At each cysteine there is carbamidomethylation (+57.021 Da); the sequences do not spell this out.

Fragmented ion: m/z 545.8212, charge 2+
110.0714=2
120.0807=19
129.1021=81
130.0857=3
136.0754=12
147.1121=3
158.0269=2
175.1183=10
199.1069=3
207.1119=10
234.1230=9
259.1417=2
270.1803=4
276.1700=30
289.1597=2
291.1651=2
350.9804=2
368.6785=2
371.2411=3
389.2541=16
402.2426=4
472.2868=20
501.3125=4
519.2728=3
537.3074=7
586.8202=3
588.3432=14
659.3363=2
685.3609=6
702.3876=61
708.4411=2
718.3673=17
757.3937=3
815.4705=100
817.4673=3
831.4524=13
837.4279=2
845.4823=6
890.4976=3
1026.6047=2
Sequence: FKINSVINR (very strong)
Molecular formula: C49H83N15O13
Intensity explained: 60%
Precursor neutral mass: 1089.628 Da
Annotated peaks: Imm-F at 120.0807; y(1) at 175.1183; b(2)-NH3 at 259.1417; b(2) at 276.1700; y(2) at 289.1597; b(3)-H2O at 371.2411; b(3) at 389.2541; y(3) at 402.2426; y(8)++ at 472.2868; y(4) at 501.3125; prec-NH3++ at 537.3074; y(5) at 588.3432; y(6)-NH3 at 685.3609; y(6) at 702.3876; y(7) at 815.4705

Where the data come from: Taxonomy: Homo sapiens. Note that fragmentation was by HCD.